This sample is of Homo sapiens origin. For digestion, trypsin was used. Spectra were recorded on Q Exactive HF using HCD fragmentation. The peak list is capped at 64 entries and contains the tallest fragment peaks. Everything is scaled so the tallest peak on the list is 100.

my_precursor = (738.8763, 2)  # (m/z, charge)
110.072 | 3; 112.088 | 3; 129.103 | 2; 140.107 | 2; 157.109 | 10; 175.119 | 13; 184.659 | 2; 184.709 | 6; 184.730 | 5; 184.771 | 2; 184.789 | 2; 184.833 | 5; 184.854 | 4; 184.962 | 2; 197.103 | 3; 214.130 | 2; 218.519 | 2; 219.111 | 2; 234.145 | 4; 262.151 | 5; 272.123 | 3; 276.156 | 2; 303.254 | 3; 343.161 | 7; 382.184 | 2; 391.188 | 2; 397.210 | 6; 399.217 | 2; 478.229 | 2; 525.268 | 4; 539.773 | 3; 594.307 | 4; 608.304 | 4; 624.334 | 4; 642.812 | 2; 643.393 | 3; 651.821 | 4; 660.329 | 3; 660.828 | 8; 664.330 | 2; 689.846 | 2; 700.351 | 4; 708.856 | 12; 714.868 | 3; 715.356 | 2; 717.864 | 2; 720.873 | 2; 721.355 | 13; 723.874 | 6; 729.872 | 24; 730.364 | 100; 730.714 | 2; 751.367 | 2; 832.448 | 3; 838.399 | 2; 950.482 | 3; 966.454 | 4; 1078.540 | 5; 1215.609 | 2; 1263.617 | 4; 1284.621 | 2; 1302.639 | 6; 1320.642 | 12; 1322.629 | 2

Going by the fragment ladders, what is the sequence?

Precursor m/z 738.8763, charge 2+, neutral mass 1475.738 Da.

For the y series, read from the C-terminus and start from water plus a proton (19.018):
y1 175.119: +156.101 = R
y2 262.151: +87.032 = S
y ion 664.330: +402.179 = a gap (residues unknown)
y ion 751.367: +87.037 = S
y ion 838.399: +87.032 = S
y ion 966.454: +128.055 = tentatively Q, or A + G, order unknown
y ion 1263.617: +297.163 = a gap (residues unknown)
y ion 1320.642: +57.025 = G
Interval from the last y ion to the full peptide (MH+): 156.10 = R

In the b series, reading runs from the N-terminus and begins at a proton (1.007):
b2 214.130: +213.123 = tentatively G + R, or N + V, order unknown
b ion 950.482: +736.352 = a gap (residues unknown)
b ion 1078.540: +128.058 = Q
b ion 1215.609: +137.069 = H
b ion 1302.639: +87.030 = S
The whole peptide (MH+ - H2O) lies 156.10 above the last b ion, matching R

Given the precursor mass, the b ion at 950.482 and the y ion at 664.330 break bonds that are 137.06 apart: H

That gives RG[297.163 Da][128.055 Da]SSHQHSR; these steps do not settle the rest.

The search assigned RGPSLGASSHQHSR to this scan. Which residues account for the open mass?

297.163 Da is PSL, whose residues add up to 297.169.
128.055 Da is GA, whose residues add up to 128.059.
Total: 1475.734 Da calculated, 1475.738 Da from the precursor.

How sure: near certain, 99%
Peak labels: p-NH3++ = 730.364, p-H2O++ = 729.872, y1+ = 175.119, y13+ = 1320.642, y1-H2O+ = 157.109, y13++ = 660.828, b13+ = 1302.639, b11+ = 1078.540, y2+ = 262.151, y9+ = 966.454, y12+ = 1263.617, b12++ = 608.304, b13++ = 651.821, b2-NH3+ = 197.103, b10+ = 950.482, Imm-H = 110.072, b11++ = 539.773, Imm-R-NH3 = 112.088, y3-NH3+ = 382.184, y5+ = 664.330, b13-H2O++ = 642.812, b2+ = 214.130, b13-H2O+ = 1284.621, b12+ = 1215.609, y7+ = 838.399, y6+ = 751.367